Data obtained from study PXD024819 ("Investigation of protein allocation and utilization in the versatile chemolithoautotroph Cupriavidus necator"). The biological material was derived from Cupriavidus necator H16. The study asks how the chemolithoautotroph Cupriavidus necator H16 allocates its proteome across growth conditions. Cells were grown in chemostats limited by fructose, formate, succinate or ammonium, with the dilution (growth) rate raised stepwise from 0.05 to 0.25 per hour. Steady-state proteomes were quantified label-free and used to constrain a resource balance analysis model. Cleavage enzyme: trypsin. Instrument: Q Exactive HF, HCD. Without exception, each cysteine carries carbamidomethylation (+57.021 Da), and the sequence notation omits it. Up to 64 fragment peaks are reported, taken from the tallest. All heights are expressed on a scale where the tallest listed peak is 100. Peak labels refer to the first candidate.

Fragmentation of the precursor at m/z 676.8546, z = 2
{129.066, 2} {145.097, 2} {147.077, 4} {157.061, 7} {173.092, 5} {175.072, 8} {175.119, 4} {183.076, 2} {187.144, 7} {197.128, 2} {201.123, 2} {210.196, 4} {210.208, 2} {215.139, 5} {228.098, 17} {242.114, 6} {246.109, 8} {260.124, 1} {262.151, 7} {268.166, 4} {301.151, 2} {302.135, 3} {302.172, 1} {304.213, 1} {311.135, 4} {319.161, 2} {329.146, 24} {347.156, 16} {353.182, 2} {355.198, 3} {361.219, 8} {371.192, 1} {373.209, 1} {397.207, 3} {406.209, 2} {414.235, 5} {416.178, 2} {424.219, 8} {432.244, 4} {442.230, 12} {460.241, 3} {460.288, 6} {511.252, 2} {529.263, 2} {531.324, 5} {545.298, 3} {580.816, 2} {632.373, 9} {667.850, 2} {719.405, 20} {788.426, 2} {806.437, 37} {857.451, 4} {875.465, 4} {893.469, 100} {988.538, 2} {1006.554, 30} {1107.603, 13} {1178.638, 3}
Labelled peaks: 145.097 (int AT-CO); 147.077 (a2); 157.061 (b2-H2O); 173.092 (int AT); 175.072 (b2); 175.119 (y1); 187.144 (int TL-CO); 197.128 (int TL-H2O); 201.123 (int LS); 215.139 (int TL); 228.098 (b3-H2O); 242.114 (int SAT-H2O); 246.109 (b3); 260.124 (int SAT); 262.151 (y2); 302.172 (int TLS); 319.161 (a4); 329.146 (b4-H2O); 347.156 (b4); 361.219 (y3); 373.209 (int SATL); 432.244 (a5); 442.230 (b5-H2O); 460.241 (b5); 460.288 (y4); 529.263 (b6-H2O); 531.324 (y5); 545.298 (y11-H2O 2+); 580.816 (y12-H2O 2+); 632.373 (y6); 667.850 (prec-H2O 2+); 719.405 (y7); 788.426 (y8-H2O); 806.437 (y8); 875.465 (y9-H2O); 893.469 (y9); 988.538 (y10-H2O); 1006.554 (y10); 1107.603 (y11); 1178.638 (y12)
Candidate peptides:
- SSATLSSSTAVVSR (0.99)
Mass error: +0.2 ppm; Matched intensity: 87%; Backbone bonds with an ion: 12 of 13; Source protein: Porphobilinogen deaminase (hemC, Q0K7M5); Neutral mass: 1351.695 Da